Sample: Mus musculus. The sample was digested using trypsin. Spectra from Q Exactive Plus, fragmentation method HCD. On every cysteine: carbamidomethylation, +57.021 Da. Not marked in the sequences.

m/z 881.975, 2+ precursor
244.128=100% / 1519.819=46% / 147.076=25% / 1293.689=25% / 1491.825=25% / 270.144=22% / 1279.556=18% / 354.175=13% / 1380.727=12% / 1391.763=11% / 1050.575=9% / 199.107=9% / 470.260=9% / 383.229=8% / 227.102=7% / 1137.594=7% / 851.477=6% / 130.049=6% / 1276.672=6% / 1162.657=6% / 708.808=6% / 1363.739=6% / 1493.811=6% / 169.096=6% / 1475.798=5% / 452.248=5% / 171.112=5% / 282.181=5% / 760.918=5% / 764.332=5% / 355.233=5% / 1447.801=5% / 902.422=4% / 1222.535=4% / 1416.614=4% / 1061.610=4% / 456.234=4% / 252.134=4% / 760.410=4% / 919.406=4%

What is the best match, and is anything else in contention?
TPALSPQRPLTTQQPQ, 99%

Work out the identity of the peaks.
147.08 -> y1, 244.13 -> y2, 1293.69 -> y11, 1380.73 -> y12, 1493.81 -> y13, 199.11 -> b2, 270.14 -> b3, 383.23 -> b4, 470.26 -> b5, 851.48 -> b8, 1061.61 -> b10, 1162.66 -> b11, 1391.76 -> b13, 1519.82 -> b14, 760.41 -> b14(2+), 130.05 -> y1-NH3, 227.10 -> y2-NH3, 354.18 -> y3-H2O, 1050.58 -> y9-H2O, 1276.67 -> y11-NH3, 1475.80 -> y13-H2O, 252.13 -> b3-H2O, 452.25 -> b5-H2O, 171.11 -> a2, 355.23 -> a4, 1491.83 -> a14, 169.10 -> internal PA, 282.18 -> internal PAL

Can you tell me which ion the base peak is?
Peak m/z 244.128 -> y2: the last 2 residues (PQ), charge 1+.